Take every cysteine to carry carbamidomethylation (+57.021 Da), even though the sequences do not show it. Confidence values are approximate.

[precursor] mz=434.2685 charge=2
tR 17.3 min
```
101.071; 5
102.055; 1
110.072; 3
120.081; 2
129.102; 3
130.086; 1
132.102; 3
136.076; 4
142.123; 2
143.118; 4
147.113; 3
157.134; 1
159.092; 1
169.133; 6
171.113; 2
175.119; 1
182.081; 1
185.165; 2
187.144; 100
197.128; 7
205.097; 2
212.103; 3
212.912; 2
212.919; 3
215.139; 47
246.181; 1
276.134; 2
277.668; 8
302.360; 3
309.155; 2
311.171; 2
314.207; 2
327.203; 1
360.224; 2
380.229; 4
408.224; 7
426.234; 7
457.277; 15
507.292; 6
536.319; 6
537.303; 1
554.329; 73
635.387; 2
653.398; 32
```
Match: TIVPPNVK
Confidence: 0.99
Modified residues: none
Molecular formula: C40H70N10O11
Monoisotopic mass: 866.5226 Da
Precursor error: -0.1 ppm
Share of listed intensity explained: 81%
Backbone bonds with an ion: 6 of 7
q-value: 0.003
Residues whose order the peaks leave open: T1-I2
Ion assignments: 187.144 [a2+]; 554.329 [y5+]; 215.139 [b2+]; 653.398 [y6+]; 457.277 [y4+]; 277.668 [y5++]; 197.128 [b2-H2O+]; 408.224 [internal-VPPN]; 129.102 [y1-H2O+]; 212.103 [internal-PN]; 147.113 [y1+]; 309.155 [internal-PPN]; 314.207 [b3+]; 360.224 [y3+]; 311.171 [internal-PNV]; 537.303 [y5-NH3+]; 246.181 [y2+]; 130.086 [y1-NH3+]; 327.203 [y6++]

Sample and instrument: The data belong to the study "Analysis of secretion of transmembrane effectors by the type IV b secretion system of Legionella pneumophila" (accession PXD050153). The material is from Legionella pneumophila. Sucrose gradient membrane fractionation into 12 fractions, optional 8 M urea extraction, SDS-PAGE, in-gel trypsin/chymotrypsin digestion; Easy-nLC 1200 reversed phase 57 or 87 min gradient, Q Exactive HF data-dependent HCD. The proteins had been digested by trypsin. Frag. method: HCD.